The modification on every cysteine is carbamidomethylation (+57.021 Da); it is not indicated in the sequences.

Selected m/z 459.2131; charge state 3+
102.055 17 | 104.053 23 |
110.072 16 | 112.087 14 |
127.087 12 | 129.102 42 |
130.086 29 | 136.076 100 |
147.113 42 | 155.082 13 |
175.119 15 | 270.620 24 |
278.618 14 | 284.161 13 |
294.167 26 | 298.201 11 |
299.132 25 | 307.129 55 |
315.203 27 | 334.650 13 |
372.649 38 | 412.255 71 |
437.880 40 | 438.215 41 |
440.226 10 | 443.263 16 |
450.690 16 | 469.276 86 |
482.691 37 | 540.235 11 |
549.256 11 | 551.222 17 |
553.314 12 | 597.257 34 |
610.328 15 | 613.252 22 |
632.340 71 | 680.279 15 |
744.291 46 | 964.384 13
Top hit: RHMDGM[+15.9949]YGPPAK
Conf.: likely
Next best: RHM[+15.9949]DGMYGPPAK (long shot)
The site of the modification is ambiguous.
From protein: AT-rich interactive domain-containing protein 1B (ARID1B, Q8NFD5); Location: 1444-1455; Taxon: Homo sapiens; Precursor neutral mass: 1374.617 Da
Ions assigned, assuming the first:
  104.053 imm. M
  110.072 imm. H
  112.087 imm. R-NH3
  127.087 internal GP-CO
  129.102 y1-H2O
  130.086 y1-NH3
  136.076 imm. Y
  147.113 y1
  155.082 internal GP
  270.620 b4 2+
  294.167 b2
  299.132 b5 2+
  315.203 y3
  372.649 b6 2+
  412.255 y4
  437.880 p-CH4SO 3+
  438.215 p-CH4SO 3+ isotope
  469.276 y5
  482.691 b8 2+
  540.235 b4
  597.257 b5
  632.340 y6
  744.291 b6
  964.384 b8

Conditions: Sample organism: Homo sapiens. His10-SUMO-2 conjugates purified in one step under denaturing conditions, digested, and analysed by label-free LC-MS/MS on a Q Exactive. The sample: strain: U2OS; treatment: untreated; time: 0 h; extract: His10-SUMO-2 conjugate purification (denaturing). Enzyme: trypsin. The experiment used HCD for fragmentation.